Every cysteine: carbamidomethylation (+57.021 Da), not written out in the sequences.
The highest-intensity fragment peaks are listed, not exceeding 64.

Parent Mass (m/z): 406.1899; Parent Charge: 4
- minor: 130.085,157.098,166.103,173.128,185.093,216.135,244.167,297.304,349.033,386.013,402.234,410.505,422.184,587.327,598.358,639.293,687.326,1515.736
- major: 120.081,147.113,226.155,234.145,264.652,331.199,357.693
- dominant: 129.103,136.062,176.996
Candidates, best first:
1. KPS[Phospho]DDKHFGQAPSK [90%]
Precursor mass error: +0.5 ppm
Matched intensity: 46%
Cleavages seen: 5 of 13
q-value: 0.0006
Source protein: Regulation of nuclear pre-mRNA domain-containing protein 2 (RPRD2, Q5VT52)
Location: 1019-1032
Protein's organism: Homo sapiens
Marked peaks:
y1-H2O+ 129.103
y3+ 331.199
y2+ 234.145
b2+ 226.155
imm(F) 120.081
y1+ 147.113
y4+ 402.234
y3++ 166.103
y1-NH3+ 130.085
y3-H2O++ 157.098
y2-H2O+ 216.135

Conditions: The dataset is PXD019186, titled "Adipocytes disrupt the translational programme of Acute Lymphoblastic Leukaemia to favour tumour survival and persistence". Species: Homo sapiens. Experimental condition: strain: Nalm-6; material: leukaemia cells isolated from co-culture; health: acute lymphoblastic leukaemia; medium: RPMI 1640 with 10% FBS; extract: phosphopeptides (TiO2 enrichment). The sample was digested using trypsin. These spectra were measured on Q Exactive.